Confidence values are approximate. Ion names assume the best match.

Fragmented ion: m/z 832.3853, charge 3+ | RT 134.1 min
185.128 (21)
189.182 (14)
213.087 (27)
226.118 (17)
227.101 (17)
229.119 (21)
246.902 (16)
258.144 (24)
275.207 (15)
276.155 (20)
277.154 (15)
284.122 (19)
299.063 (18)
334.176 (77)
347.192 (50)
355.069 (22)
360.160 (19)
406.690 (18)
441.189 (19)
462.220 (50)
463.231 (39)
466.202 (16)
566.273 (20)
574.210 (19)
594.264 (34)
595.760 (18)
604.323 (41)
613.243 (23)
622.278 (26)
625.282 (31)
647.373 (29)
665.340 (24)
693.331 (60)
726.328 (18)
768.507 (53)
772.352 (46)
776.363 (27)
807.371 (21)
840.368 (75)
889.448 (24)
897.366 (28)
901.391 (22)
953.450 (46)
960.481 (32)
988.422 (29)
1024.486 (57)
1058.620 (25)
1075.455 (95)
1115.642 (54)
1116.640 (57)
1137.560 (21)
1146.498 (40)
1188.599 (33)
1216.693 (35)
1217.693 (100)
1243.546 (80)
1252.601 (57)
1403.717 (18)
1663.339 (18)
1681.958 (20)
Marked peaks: y2+ +EK = 276.16; y3+ +A = 347.19; y4+ +D = 462.22; y5+ +Y = 625.28; y6+ +F = 772.35; y7+ +E = 901.39; y8+ +S = 988.42; y9+ +S = 1075.46; y10+ +A = 1146.50; y11+ +P = 1243.55; y11++ = 622.28; b7+ = 594.26; b8+ +V = 693.33; b9+ +M[+15.9949] = 840.37; b10+ +I = 953.45; b11+ +A = 1024.49; b13+ +LD = 1252.60; y2-H2O+ = 258.14; b9-CH4SO+ = 776.36; b10-CH4SO+ = 889.45; b13-CH4SO+ = 1188.60; a8+ = 665.34; int IA = 185.13; int DP = 213.09; int LD = 229.12; int DPA = 284.12; int GHVM[+15.9949] = 441.19
Proposed peptides:
  GGLGDGHVM[+15.9949]IALDPASSEFYDAEK [99%]
Calculated monoisotopic mass: 2494.1322 Da
Error: +0.7 ppm
Bonds covered: 15 of 23
Source protein: Enolase 2 (eno2, Q8KG25)
Taxon: Chlorobaculum tepidum
Residues the ladder does not order: G1-H7, L12-D13, E23-K24

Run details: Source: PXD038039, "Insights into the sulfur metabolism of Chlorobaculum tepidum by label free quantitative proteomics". Sampled organism(s): Chlorobaculum tepidum TLS. Sample details: material: whole cell lysate; time: 40 hours post incubation. Digestion of the proteins employed trypsin. Peptides were fragmented with HCD.